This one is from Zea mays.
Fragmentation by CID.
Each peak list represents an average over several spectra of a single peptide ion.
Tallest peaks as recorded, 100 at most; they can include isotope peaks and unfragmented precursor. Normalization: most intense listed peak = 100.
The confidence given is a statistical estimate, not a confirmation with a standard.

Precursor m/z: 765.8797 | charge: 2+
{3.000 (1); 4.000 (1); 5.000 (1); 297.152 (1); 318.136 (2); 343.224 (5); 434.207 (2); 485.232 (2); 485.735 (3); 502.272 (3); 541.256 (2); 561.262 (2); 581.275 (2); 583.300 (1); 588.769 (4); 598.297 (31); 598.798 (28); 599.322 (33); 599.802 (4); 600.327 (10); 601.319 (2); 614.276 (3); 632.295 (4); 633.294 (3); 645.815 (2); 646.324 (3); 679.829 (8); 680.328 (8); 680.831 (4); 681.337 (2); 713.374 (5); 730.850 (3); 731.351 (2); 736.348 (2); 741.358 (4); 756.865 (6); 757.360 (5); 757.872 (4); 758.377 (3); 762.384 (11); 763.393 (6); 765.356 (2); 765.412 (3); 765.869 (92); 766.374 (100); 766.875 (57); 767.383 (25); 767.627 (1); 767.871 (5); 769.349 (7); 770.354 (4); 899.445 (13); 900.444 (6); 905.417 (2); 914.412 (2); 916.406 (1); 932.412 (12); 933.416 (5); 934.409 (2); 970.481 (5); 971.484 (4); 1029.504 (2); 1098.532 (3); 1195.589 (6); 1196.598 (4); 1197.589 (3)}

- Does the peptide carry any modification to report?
  No, none.

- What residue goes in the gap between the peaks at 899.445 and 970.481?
  Here the gap is 71.036, a match for alanine (A) with its residue mass of 71.037.

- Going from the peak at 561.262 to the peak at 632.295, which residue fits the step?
  The distance between the peaks is 71.033, which fits the residue mass of alanine (A), 71.037.

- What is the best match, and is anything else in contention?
  ATYPQAHYPPMVR
Confidence in the match: 99%

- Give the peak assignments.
  766.374,precursor^2+ isotope
765.869,precursor^2+
766.875,precursor^2+ 2nd isotope
599.322,y(5)
598.297,y(10)^2+
598.798,y(10)^2+ isotope
767.383,precursor^2+ 3rd isotope
899.445,y(7)
932.412,b(8)
762.384,y(6)
600.327,y(5) isotope
680.328,y(11)^2+ isotope
679.829,y(11)^2+
769.349,b(7)
900.444,y(7) isotope
1195.589,y(10)
763.393,y(6) isotope
756.865,precursor-18^2+
757.360,precursor-18^2+ isotope
933.416,b(8) isotope
970.481,y(8)
1196.598,y(10) isotope
770.354,b(7) isotope
632.295,b(6)
680.831,y(11)^2+ 2nd isotope
757.872,precursor-18^2+ 2nd isotope
971.484,y(8) isotope
741.358,a(7)
1098.532,y(9)
1197.589,y(10) 2nd isotope
614.276,b(6)-18
633.294,b(6) isotope
502.272,y(4)
758.377,precursor-18^2+ 3rd isotope
485.735,y(8)^2+
914.412,b(8)-18
561.262,b(5)
318.136,b(3)-18
681.337,y(11)^2+ 3rd isotope
541.256,y(9)-17^2+
434.207,int PQAH
934.409,b(8) 2nd isotope
297.152,int PQA

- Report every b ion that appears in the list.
  b5, b6, b7 and b8.

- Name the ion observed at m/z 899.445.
  Identity of m/z 899.445: y(7) - the last 7 residues (HYPPMVR), charge 1+.

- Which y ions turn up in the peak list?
  y4, y5, y6, y7, y8, y9, y10 and y11.